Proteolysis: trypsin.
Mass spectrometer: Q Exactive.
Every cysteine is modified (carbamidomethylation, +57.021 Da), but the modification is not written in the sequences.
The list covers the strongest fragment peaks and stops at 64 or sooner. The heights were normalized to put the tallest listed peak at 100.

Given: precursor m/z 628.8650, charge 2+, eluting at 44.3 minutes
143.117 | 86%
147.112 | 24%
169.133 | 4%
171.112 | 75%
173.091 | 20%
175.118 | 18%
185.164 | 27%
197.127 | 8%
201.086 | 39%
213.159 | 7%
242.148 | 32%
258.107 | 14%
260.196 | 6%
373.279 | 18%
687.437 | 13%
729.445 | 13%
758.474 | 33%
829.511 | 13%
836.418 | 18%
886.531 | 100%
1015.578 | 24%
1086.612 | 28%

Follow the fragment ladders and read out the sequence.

Precursor m/z 628.8650 at 2+ works out to 1255.715 Da neutral mass.

Take water plus a proton (19.018) as the start and read the y series from the C-terminus:
y1 147.112: +128.094 = K
y2 260.196: +113.084 = L/I
y3 373.279: +113.083 = L/I
y(n) 687.437: +314.158 = a gap that may be K + W (this step gives no order)
y(n) 758.474: +71.037 = A
y(n) 829.511: +71.037 = A
y(n) 886.531: +57.020 = G
y(n) 1015.578: +129.047 = E
y(n) 1086.612: +71.034 = A
Whole peptide (MH+) minus the last y ion: 170.11 = a gap that may be A + V, or G + L/I (this step gives no order)

b series read N-terminus first; origin at a proton (1.007):
b2 171.112: +170.105 = a gap that may be A + V, or G + L/I (this step gives no order)
b3 242.148: +71.036 = A

These steps get as far as [170.105]AEGAA[314.158]LLK, leaving the gaps open. L stands for leucine or isoleucine, which have the same mass.

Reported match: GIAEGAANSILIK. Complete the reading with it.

GI weighs 170.106, for the gap of 170.105.
NSI weighs 314.159, for the gap of 314.158.
Whole peptide: calculated 1255.714 Da, measured 1255.715.

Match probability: 99%
Peak annotations: 143.117 = a2; 147.112 = y1; 171.112 = b2; 173.091 = internal AE-28; 201.086 = internal AE; 242.148 = b3; 258.107 = internal AEG; 260.196 = y2; 373.279 = y3; 687.437 = y6; 758.474 = y7; 829.511 = y8; 886.531 = y9; 1015.578 = y10; 1086.612 = y11